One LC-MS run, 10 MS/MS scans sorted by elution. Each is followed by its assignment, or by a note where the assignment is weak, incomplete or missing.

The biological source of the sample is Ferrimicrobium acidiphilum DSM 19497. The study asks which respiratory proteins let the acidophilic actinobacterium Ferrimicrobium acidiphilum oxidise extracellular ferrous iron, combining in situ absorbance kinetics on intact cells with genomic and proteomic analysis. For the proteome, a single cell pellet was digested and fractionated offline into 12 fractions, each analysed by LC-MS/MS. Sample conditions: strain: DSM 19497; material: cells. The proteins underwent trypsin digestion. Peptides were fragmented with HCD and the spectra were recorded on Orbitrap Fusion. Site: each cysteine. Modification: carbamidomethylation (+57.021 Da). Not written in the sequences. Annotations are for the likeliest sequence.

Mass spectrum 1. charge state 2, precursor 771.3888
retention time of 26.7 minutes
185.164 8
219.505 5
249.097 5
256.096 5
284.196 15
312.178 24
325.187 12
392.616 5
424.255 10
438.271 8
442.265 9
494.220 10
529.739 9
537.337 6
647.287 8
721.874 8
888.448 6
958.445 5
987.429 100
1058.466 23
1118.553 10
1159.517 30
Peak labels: 987.43 -> y9, 1159.52 -> y11, 312.18 -> y2, 1058.47 -> y10, 284.20 -> b3, 494.22 -> y9^2, 529.74 -> y10^2, 647.29 -> y5, 537.34 -> b6-18
Peptide call: IGLVTAPGADYGDHR (prob. 90%)
Share of listed intensity explained: 70%
Source protein: LL-diaminopimelate aminotransferase (dapL, A0A0D8FVU1)
Organism: Ferrimicrobium acidiphilum
Neutral mass: 1540.763 Da

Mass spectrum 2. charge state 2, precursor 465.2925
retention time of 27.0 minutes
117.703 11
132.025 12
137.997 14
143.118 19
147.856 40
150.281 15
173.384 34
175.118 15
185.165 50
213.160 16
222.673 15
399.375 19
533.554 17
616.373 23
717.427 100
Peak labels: 717.43 -> y7, 185.17 -> a2, 213.16 -> b2, 175.12 -> y1
Peptide call: LVAVSTLAR (prob. 90%)
Share of listed intensity explained: 45%
Source protein: Uncharacterized protein (FEAC_23460, A0A0D8FUM2)
Organism: Ferrimicrobium acidiphilum
Neutral mass: 928.570 Da

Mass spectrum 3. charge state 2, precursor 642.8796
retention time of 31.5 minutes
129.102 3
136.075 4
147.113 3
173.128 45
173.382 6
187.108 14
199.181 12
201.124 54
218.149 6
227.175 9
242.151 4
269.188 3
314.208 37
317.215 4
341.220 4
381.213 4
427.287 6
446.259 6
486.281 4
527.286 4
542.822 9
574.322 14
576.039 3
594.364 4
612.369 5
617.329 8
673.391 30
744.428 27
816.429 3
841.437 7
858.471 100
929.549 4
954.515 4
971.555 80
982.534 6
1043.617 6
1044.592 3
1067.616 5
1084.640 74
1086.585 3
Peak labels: 858.47 -> y8, 971.56 -> y9, 1084.64 -> y10, 201.12 -> b2, 173.13 -> a2, 314.21 -> b3, 673.39 -> y6, 744.43 -> y7, 574.32 -> y5, 199.18 -> IL-28 internal, 542.82 -> y10^2, 227.18 -> IL internal, 841.44 -> y8-17, 218.15 -> y2, 446.26 -> y4, 1067.62 -> b10, 612.37 -> b6, 341.22 -> ILN internal, 594.36 -> b6-18, 486.28 -> y9^2, 317.22 -> y3, 129.10 -> y1-18, 147.11 -> y1
Peptide call: TVILNAVQEVAK (prob. 99%)
Share of listed intensity explained: 86%
Source protein: Orc1-like AAA ATPase domain-containing protein (FEAC_20330, A0A0D8FSQ2)
Organism: Ferrimicrobium acidiphilum
Neutral mass: 1283.745 Da

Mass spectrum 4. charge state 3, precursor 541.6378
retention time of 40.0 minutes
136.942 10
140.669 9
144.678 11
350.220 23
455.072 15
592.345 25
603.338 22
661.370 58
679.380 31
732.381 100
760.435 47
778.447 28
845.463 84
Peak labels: 732.38 -> y6, 845.46 -> y7, 661.37 -> b6-18, 760.44 -> b7-18, 679.38 -> b6, 778.45 -> b7, 592.35 -> b5, 350.22 -> b3, 603.34 -> y5
Peptide call: HLVIESVIEDIEVK (prob. 90%)
Share of listed intensity explained: 90%
Source protein: 3-hydroxybutyryl-CoA dehydrogenase (fadB22, A0A0D8FUY7)
Organism: Ferrimicrobium acidiphilum
Neutral mass: 1621.892 Da

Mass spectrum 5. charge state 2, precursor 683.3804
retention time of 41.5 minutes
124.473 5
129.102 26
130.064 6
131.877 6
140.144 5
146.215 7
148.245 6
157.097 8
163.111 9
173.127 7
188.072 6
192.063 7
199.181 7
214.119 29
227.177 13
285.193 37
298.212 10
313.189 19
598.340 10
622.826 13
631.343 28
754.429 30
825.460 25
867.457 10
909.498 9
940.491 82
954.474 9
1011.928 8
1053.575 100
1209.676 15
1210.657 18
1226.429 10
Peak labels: 1053.58 -> y9, 940.49 -> y8, 285.19 -> a4, 754.43 -> y6, 214.12 -> b3, 129.10 -> a2, 825.46 -> y7, 313.19 -> b4, 1209.68 -> y11, 598.34 -> y4, 157.10 -> b2
Peptide call: GVGVIDAGVYFLR (prob. 99%)
Share of listed intensity explained: 66%
Source protein: Endolytic murein transglycosylase (mltG, A0A0D8FXI7)
Organism: Ferrimicrobium acidiphilum
Neutral mass: 1364.746 Da

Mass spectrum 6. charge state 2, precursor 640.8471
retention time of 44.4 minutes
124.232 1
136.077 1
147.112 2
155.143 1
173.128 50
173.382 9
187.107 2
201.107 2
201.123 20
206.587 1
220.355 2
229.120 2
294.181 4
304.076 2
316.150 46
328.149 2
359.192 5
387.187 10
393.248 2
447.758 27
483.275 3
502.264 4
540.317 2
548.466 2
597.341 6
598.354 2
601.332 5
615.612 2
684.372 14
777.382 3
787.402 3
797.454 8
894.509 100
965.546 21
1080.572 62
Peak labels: 894.51 -> y8, 1080.57 -> y10, 173.13 -> a2, 316.15 -> b3, 447.76 -> y8^2, 965.55 -> y9, 201.12 -> b2, 684.37 -> y6, 387.19 -> b4, 797.45 -> y7, 597.34 -> y5, 359.19 -> a4, 601.33 -> PLSGFV internal, 502.26 -> PLSGF internal, 294.18 -> y2, 483.28 -> y9^2, 540.32 -> y4, 393.25 -> y3, 229.12 -> LD internal, 147.11 -> y1
Peptide call: SLDAPLSGFVFK (prob. 99%)
Share of listed intensity explained: 92%
Source protein: Peptide chain release factor 3 (prfC, A0A0D8FVX0)
Organism: Ferrimicrobium acidiphilum
Neutral mass: 1279.680 Da

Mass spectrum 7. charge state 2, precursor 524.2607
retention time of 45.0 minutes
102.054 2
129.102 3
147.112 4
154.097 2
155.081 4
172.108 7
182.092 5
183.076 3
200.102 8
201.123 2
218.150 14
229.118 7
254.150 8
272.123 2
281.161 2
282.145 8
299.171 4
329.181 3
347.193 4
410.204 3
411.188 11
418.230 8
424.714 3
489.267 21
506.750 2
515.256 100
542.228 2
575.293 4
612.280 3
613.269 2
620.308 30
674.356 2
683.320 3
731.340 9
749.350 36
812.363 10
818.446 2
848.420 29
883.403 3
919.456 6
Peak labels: 515.26 -> p-18^2, 749.35 -> y7, 620.31 -> y6, 848.42 -> y8, 489.27 -> y5, 218.15 -> y2, 411.19 -> b4-17, 812.36 -> b8-18, 731.34 -> y7-18, 418.23 -> y4, 200.10 -> b2, 282.15 -> b3-17, 172.11 -> a2, 229.12 -> VE internal, 919.46 -> y9, 182.09 -> b2-18, 299.17 -> b3, 347.19 -> y3, 147.11 -> y1, 683.32 -> b7-18, 183.08 -> b2-17, 129.10 -> y1-18, 424.71 -> y8^2, 329.18 -> y3-18, 883.40 -> b9-18, 612.28 -> b6-18, 410.20 -> b4-18, 613.27 -> b6-17, 102.05 -> imm E, 201.12 -> y2-17, 281.16 -> b3-18, 542.23 -> b5-17, 272.12 -> AAE internal
Peptide call: QAVEMAAEAK (prob. 99%)
Share of listed intensity explained: 94%
Source protein: Aspartate-proton symporter (yveA2, A0A0D8FWT5)
Organism: Ferrimicrobium acidiphilum
Neutral mass: 1046.507 Da

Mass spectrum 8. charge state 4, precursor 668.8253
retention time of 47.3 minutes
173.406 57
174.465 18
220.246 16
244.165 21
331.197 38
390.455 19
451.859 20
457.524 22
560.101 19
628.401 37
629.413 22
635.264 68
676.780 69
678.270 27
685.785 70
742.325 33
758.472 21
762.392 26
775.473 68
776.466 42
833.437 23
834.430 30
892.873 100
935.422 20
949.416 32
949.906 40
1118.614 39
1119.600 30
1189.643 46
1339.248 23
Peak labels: 892.87 -> b16^2, 685.79 -> b12^2, 676.78 -> b12-18^2, 635.26 -> b11^2, 775.47 -> y7, 1189.64 -> y11, 1118.61 -> y10, 331.20 -> y3, 628.40 -> y6, 742.33 -> b13^2, 949.42 -> b17^2, 457.52 -> b12^3, 244.17 -> y2
Peptide call: NHGSFHESCVNTIADDLFALLSPK (prob. 90%)
Share of listed intensity explained: 59%
Source protein: NADPH-dependent 7-cyano-7-deazaguanine reductase (queF, A0A0D8FRC6)
Organism: Ferrimicrobium acidiphilum
Neutral mass: 2671.272 Da

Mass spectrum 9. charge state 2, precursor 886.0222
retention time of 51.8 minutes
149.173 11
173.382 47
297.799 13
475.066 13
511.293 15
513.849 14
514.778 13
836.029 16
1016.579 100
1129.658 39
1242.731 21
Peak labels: 1016.58 -> y9, 1129.66 -> y10, 1242.73 -> y11, 511.29 -> b5-18
Peptide call: LSLSQILPVIENFGLK (prob. 60%)
Neutral mass: 1770.030 Da

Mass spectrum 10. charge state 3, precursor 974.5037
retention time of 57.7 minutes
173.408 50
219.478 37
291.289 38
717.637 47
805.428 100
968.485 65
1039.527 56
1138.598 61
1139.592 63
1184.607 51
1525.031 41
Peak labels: 805.43 -> y6, 968.49 -> y7, 1139.59 -> y9 13C, 1138.60 -> y9, 1039.53 -> y8
Peptide call: IIDAVETIVDQALDGMVVAYPEYLQR (prob. 60%)
Neutral mass: 2920.489 Da